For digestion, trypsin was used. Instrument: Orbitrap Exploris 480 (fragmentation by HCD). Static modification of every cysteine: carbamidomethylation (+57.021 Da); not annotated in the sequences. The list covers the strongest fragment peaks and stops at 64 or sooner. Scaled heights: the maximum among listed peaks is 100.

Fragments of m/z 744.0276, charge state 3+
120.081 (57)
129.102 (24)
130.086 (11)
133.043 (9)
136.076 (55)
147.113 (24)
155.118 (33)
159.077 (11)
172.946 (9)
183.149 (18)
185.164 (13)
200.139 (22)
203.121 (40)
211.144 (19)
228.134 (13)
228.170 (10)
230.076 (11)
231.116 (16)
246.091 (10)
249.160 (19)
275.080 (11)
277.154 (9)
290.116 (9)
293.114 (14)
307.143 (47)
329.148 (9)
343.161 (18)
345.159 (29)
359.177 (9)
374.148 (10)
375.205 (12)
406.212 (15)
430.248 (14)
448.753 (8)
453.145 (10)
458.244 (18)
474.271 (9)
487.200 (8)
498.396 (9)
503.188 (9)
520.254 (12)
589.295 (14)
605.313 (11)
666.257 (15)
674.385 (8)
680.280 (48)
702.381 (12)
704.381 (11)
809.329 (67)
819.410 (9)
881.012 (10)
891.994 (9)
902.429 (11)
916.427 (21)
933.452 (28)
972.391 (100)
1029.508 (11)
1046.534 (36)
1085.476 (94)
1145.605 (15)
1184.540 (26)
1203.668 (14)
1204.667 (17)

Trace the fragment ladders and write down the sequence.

The precursor ion at m/z 744.0276 carries charge 3+, so its neutral mass is 2229.061 Da.

y ladder as read from the C-terminus, with water plus a proton (19.018) as the base:
y1 147.113: +128.095 = K
y2 307.143: +160.030 = C(+57.02)
y3 406.212: +99.069 = V
y4 520.254: +114.042 = N
y5 680.280: +160.026 = C(+57.02)
y6 809.329: +129.049 = E
y7 972.391: +163.062 = Y
y8 1085.476: +113.085 = L/I
y9 1184.540: +99.064 = V
Difference between MH+ and the last y ion: 1045.53 = an unassigned stretch

b series | from N-terminus | start H+ (1.007):
b2 231.116: +230.109 = a mass that would fit E + T, or M + V
b3 345.159: +114.043 = N
b4 458.244: +113.085 = L/I
b5 605.313: +147.069 = F
b6 704.381: +99.068 = V
b7 819.410: +115.029 = D
b8 933.452: +114.042 = N
b9 1046.534: +113.082 = L/I
b10 1145.605: +99.071 = V

Together the steps give [230.109]NLFVDNLVLYECNVCK, with each open stretch written as its mass. I and L are not distinguished.

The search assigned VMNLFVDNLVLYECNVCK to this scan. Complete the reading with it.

230.109: VM, 230.109 by calculation
The peptide's calculated mass is 2229.063 Da.

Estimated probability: 99%
Fragment ions:
  120.08 immonium F
  129.10 y1-H2O
  130.09 y1-NH3
  133.04 immonium C(cam)
  136.08 immonium Y
  147.11 y1
  200.14 internal NL-CO
  203.12 a2
  228.13 internal NL
  230.08 internal DN
  231.12 b2
  246.09 internal MN
  249.16 internal LY-CO
  275.08 internal CN
  277.15 internal LY
  290.12 y2-NH3
  293.11 internal YE
  307.14 y2
  329.15 internal VDN
  343.16 internal DNL
  345.16 b3
  359.18 internal MNL
  374.15 internal CNV
  375.21 internal NLF
  406.21 y3
  430.25 a4
  453.15 internal YEC
  458.24 b4
  474.27 internal NLFV
  520.25 y4
  605.31 b5
  680.28 y5
  704.38 b6
  809.33 y6
  819.41 b7
  916.43 b8-NH3
  933.45 b8
  972.39 y7
  1029.51 b9-NH3
  1046.53 b9
  1085.48 y8
  1145.61 b10
  1184.54 y9